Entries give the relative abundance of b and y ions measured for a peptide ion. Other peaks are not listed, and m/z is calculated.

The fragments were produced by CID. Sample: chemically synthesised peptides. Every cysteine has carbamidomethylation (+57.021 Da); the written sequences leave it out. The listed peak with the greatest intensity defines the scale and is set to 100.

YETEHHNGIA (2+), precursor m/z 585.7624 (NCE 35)
203.139,0.9 = y2
260.160,0.6 = y3
293.113,6.8 = b2
389.186,0.1 = y7(2+)
394.161,1.9 = b3
399.164,0.5 = b6(2+)
439.709,7.3 = y8(2+)
456.186,4.9 = b7(2+)
484.696,17.9 = b8(2+)
504.231,0.9 = y9(2+)
511.262,5.6 = y5
523.203,3.8 = b4
541.239,100.0 = b9(2+)
648.321,7.7 = y6
660.262,2.3 = b5
777.364,2.3 = y7
797.321,6.5 = b6
878.411,14.4 = y8
911.364,1.6 = b7
968.386,2.6 = b8
1007.454,0.1 = y9

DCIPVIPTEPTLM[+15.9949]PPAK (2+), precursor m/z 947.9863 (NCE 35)
276.065,0.8 = b2
315.203,0.2 = y3
389.149,3.8 = b3
412.255,4.7 = y4
435.741,0.2 = y8(2+)
486.202,1.0 = b4
500.263,0.6 = y9(2+)
559.291,1.2 = y5
585.270,6.4 = b5
599.313,2.8 = y11(2+)
655.855,2.1 = y12(2+)
672.375,0.2 = y6
698.354,32.3 = b6
705.389,0.3 = y13(2+)
753.915,53.3 = y14(2+)
773.423,0.1 = y7
795.407,0.6 = b7
810.457,2.6 = y15(2+)
870.475,9.4 = y8
890.473,0.5 = y16(2+)
999.518,1.0 = y9
1025.497,5.3 = b9
1100.566,1.2 = y10
1122.550,0.2 = b10
1197.618,100.0 = y11
1223.598,0.3 = b11
1310.702,8.9 = y12
1336.682,0.9 = b12
1409.771,0.4 = y13
1483.717,5.6 = b13
1506.824,10.5 = y14
1580.770,0.1 = b14
1619.908,0.3 = y15
1677.823,0.1 = b15
1748.860,1.0 = b16

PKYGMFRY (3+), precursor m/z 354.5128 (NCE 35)
182.081,16.7 = y1
195.113,1.0 = b3(2+)
226.155,9.9 = b2
243.129,12.8 = y3(2+)
289.144,1.4 = b5(2+)
308.649,4.2 = y4(2+)
337.160,15.0 = y5(2+)
338.182,48.7 = y2
389.218,1.6 = b3
418.692,5.6 = y6(2+)
440.729,16.0 = b7(2+)
446.240,2.8 = b4
482.739,46.9 = y7(2+)
485.251,100.0 = y3
577.280,3.6 = b5
616.291,6.9 = y4
673.313,7.7 = y5
724.349,0.4 = b6
836.376,1.7 = y6